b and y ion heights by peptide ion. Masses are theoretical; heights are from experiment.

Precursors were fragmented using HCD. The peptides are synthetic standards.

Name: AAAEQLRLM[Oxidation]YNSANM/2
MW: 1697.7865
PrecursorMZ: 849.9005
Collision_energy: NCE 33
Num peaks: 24
143.081 669 b2
150.058 200 y1
214.119 410 b3
264.101 999 y2
335.138 90 y3
343.161 280 b4
422.170 60 y4
427.248 50 b8^2+
471.220 210 b5
500.766 180 b9^2+
582.298 90 b10^2+
584.304 200 b6
639.319 120 b11^2+
682.835 260 b12^2+
740.405 709 b7
853.489 400 b8
1000.524 799 b9
1115.497 140 y9
1163.588 320 b10
1228.581 80 y10
1277.631 350 b11
1356.640 60 y11
1364.663 180 b12
1435.700 340 b13

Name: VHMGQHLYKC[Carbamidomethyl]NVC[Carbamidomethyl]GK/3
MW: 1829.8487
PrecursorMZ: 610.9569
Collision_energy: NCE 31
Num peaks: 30
147.113 80 y1
204.134 130 y2
237.135 669 b2
345.661 150 b6^2+
364.165 210 y3
368.175 130 b3
402.203 80 b7^2+
425.197 10 b4
433.205 60 y7^2+
463.233 40 y4
483.734 40 b8^2+
514.736 50 y8^2+
547.782 10 b9^2+
553.255 50 b5
571.278 60 y9^2+
577.276 40 y5
639.808 130 y10^2+
684.819 20 b11^2+
690.314 110 b6
732.348 290 y12^2+
737.307 170 y6
797.868 999 y13^2+
803.398 40 b7
814.368 10 b13^2+
842.879 20 b14^2+
865.402 160 y7
866.397 130 y14^2+
1028.465 240 y8
1141.549 70 y9
1278.608 20 y10

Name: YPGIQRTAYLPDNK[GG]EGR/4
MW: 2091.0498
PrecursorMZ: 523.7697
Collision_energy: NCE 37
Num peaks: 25
175.119 130 y1
232.140 629 y2
261.123 90 b2
302.164 120 y4^2+
318.145 40 b3
359.186 50 y5^2+
361.183 999 y3
431.229 40 b4
444.240 649 b8^2+
465.225 350 y7^2+
525.772 130 b9^2+
582.314 70 b10^2+
592.311 30 y14^3+
603.321 330 y4
611.318 50 y15^3+
717.364 420 y5
831.421 30 y13^2+
832.391 350 y6
887.473 779 b8
887.963 50 y14^2+
916.474 110 y15^2+
929.444 849 y7
1042.528 30 y8
1050.537 180 b9
1163.621 120 b10